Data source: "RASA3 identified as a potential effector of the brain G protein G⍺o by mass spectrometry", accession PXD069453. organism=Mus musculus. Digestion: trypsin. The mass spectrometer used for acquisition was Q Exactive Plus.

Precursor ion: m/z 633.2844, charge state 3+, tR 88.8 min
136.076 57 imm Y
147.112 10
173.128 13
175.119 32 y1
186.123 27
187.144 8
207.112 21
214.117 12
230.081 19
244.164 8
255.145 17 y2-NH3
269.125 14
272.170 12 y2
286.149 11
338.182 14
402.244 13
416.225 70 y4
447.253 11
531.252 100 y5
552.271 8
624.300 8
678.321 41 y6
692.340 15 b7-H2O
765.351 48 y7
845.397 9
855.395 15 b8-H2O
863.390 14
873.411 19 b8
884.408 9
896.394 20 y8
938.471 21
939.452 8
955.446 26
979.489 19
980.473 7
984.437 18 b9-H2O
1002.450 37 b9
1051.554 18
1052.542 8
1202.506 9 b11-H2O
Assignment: EALHTTGYEMSFN(deam)GSPR, probability 99%
Modified residues: deamidation on N13
Molecular formula: C81H120N22O29S
Monoisotopic mass: 1896.8312 Da
Precursor mass error: +0.1 ppm
Explained intensity: 60%
Protein match: Actin-binding LIM protein 3 (Ablim3, Q69ZX8)
Measured neutral mass: 1896.831 Da
Order not fixed by the main ion series: E1-Y8, G14-S15